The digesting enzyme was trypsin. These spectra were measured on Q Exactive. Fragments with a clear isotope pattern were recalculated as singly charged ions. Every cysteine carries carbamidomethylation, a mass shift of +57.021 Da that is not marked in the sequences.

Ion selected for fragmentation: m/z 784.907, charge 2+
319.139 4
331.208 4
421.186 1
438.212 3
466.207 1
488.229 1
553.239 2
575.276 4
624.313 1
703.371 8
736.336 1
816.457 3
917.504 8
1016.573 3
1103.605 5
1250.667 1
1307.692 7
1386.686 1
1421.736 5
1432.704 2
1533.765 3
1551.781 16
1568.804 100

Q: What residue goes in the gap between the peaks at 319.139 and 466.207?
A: The residue matching the gap of 147.068 is phenylalanine (F), residue mass 147.068.

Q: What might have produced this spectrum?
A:
- FNGFSVTLKEDGVR, probability 0.99

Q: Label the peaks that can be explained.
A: 319.14 b3+, 331.21 y3+, 438.21 a4+, 466.21 b4+, 553.24 b5+, 575.28 y5+, 703.37 y6+, 816.46 y7+, 917.50 y8+, 1016.57 y9+, 1103.61 y10+, 1250.67 y11+, 1307.69 y12+, 1421.74 y13+, 1568.80 precursor+

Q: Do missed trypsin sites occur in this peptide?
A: 1, after K9.

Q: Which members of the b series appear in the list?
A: b3, b4 and b5.